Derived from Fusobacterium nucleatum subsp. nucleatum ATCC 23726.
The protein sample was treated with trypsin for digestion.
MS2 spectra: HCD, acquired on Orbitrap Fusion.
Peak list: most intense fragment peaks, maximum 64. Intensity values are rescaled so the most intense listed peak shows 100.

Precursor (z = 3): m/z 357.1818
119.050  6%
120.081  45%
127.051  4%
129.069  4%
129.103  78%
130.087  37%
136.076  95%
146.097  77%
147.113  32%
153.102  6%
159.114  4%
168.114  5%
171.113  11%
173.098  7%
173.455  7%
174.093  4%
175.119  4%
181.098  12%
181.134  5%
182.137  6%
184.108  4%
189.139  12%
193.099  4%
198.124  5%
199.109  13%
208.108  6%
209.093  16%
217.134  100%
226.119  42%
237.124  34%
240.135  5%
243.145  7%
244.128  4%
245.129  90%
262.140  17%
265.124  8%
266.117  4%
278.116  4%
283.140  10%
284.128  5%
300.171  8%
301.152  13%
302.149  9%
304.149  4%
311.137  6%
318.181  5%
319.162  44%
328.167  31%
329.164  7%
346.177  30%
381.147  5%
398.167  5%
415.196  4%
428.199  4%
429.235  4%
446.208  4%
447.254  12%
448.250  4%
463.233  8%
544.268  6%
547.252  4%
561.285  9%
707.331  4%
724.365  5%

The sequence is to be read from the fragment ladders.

The precursor, m/z 357.1818 with charge state 3+, has neutral mass 1068.524 Da.

y ladder as read from the C-terminus, with water plus a proton (19.018) as the base:
y1 147.113: +128.095 = K
y2 262.140: +115.027 = D
y3 319.162: +57.022 = G
y4 447.254: +128.092 = K
y6 724.365: +277.111 = perhaps N + Y (order unknown)
The last y ion falls 345.17 short of MH+, which corresponds to an open gap

b ions read from the N-terminal end; the starting point is a proton (1.007):
b1 174.093: +173.086 = F with the terminal +26.02
b2 245.129: +71.036 = A
b3 346.177: +101.048 = T

These singly charged ions give only part of the sequence: [+26.0157]-FAT<277.111>KGDK.

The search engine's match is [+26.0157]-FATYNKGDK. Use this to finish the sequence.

- YN: calculated 277.106, observed 277.111
Peptide mass: 1068.524 Da (calculated).

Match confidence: very likely, 85%
Ion assignments:
| m/z | ion |
|---|---|
| 147.113 | y1 |
| 262.140 | y2 |
| 319.162 | y3 |
| 447.254 | y4 |
| 724.365 | y6 |
| 174.093 | b1 |
| 245.129 | b2 |
| 346.177 | b3 |
| 129.103 | y1-18 |
| 130.087 | y1-17 |
| 244.128 | y2-18 |
| 301.152 | y3-18 |
| 707.331 | y6-17 |
| 328.167 | b3-18 |
| 146.097 | a1 |
| 217.134 | a2 |
| 318.181 | a3 |
| 243.145 | internal-NK |
| 278.116 | internal-YN |
| 415.196 | internal-NKGD |
| 463.233 | internal-YNKG |
| 120.081 | immonium F |
| 136.076 | immonium Y |